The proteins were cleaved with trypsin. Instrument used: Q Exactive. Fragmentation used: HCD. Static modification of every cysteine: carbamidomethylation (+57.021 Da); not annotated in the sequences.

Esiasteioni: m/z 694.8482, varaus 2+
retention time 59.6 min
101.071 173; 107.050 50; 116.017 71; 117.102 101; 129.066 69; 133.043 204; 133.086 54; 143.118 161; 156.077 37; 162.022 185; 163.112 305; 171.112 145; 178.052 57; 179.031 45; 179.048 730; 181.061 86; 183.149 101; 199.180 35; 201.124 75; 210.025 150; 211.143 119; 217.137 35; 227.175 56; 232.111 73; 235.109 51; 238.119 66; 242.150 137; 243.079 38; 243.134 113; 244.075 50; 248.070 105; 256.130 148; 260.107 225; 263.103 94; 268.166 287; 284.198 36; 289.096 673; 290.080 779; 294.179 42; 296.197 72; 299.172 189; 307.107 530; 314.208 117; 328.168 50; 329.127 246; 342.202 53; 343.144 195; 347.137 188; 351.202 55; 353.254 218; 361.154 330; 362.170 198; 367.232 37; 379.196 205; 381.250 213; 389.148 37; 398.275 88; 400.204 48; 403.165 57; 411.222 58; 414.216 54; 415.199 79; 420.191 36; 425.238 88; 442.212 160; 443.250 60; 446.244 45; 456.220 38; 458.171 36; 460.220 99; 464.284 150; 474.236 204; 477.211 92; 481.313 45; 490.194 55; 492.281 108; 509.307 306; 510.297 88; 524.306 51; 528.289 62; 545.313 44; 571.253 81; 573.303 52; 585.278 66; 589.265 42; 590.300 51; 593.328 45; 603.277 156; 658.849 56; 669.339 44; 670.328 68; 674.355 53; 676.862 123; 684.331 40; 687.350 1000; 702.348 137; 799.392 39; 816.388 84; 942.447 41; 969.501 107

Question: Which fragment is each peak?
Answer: {"101.07": "immonium Q", "133.04": "immonium C(cam)", "179.05": "y1", "232.11": "a2", "260.11": "b2", "268.17": "int PLG", "284.20": "int LGL", "289.10": "y2-H2O", "290.08": "y2-NH3", "296.20": "int SLL-H2O", "299.17": "int GLQ", "307.11": "y2", "314.21": "int SLL", "329.13": "b3-H2O", "343.14": "int CSL-H2O", "347.14": "b3", "361.15": "int CSL", "381.25": "int PLGL", "403.17": "y3-NH3", "420.19": "y3", "442.21": "b4-H2O", "443.25": "int SLLE", "460.22": "b4", "474.24": "int CSLL", "477.21": "y4", "509.31": "int PLGLQ", "545.31": "a5", "573.30": "b5", "590.30": "y5", "670.33": "y6-NH3", "674.36": "a6", "684.33": "b6-H2O", "687.35": "y6", "702.35": "b6", "799.39": "b7", "816.39": "y7", "969.50": "b9"}

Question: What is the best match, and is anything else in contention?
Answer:
* VCSLLEPLGLQC | 0.99